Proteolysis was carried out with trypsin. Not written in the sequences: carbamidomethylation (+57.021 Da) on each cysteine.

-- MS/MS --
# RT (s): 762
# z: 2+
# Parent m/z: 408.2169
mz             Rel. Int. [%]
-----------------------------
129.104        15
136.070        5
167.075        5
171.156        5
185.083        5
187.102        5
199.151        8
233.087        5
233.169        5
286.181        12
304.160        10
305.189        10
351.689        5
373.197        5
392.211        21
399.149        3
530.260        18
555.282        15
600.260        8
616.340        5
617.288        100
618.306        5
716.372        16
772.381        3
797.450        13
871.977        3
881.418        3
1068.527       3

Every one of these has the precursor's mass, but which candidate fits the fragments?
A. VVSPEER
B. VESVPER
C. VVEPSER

A

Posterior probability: 98%
Peaks accounted for: [(617.288, "y5"), (530.260, "y4"), (716.372, "y6"), (286.181, "b3"), (304.160, "y2"), (199.151, "b2"), (600.260, "y5-17"), (171.156, "a2")]